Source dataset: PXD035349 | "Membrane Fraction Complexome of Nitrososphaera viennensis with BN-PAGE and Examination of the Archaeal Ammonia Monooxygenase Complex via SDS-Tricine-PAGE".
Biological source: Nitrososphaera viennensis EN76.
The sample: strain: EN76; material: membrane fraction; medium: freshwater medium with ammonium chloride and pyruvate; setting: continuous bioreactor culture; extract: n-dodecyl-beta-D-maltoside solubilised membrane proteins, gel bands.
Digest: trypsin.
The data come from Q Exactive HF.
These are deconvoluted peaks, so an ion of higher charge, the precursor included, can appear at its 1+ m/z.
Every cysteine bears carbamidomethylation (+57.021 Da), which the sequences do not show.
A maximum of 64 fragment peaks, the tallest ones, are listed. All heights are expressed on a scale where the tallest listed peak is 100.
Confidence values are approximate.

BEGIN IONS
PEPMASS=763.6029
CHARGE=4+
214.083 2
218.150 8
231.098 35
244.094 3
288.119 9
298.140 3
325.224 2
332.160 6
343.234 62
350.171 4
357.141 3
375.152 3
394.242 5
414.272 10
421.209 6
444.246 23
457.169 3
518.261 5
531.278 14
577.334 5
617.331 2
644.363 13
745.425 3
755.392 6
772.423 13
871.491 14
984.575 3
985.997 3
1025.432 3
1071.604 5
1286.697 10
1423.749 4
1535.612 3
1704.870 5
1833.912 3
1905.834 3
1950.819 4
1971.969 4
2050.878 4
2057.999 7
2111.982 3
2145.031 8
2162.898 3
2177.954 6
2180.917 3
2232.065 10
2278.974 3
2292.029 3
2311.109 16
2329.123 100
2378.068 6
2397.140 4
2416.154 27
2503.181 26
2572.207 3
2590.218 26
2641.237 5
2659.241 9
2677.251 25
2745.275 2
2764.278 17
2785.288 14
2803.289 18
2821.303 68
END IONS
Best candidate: TEGSSSSSPSSSHESHGHGGTSIVQLSPEAK (very high)
Backbone bonds with an ion: 23 of 30
Protein: NADH-quinone oxidoreductase subunit M (nuoM, A0A060HPA2)
Protein's organism: Nitrososphaera viennensis
Residues the ladder does not order: T1-E2, S15-G17, G19-T21, P28-E29, A30-K31
Fragment assignments: y2 (218.150); b2 (231.098); b3 (288.119); internal PEA (298.140); b4-H2O (357.141); b4 (375.152); y4 (444.246); y5 (531.278); y6 (644.363); y7-NH3 (755.392); y7 (772.423); y8 (871.491); y9 (984.575); y19++ (985.997); y10 (1071.604); y13 (1286.697); y14 (1423.749); y17 (1704.870); y18 (1833.912); y20 (2057.999); y21 (2145.031); b23-H2O (2162.898); b23 (2180.917); y22 (2232.065); y23-H2O (2311.109); y23 (2329.123); y24 (2416.154); y25 (2503.181); y26-H2O (2572.207); y26 (2590.218); y27-H2O (2659.241); y27 (2677.251); y28 (2764.278); y29-H2O (2803.289); y29 (2821.303)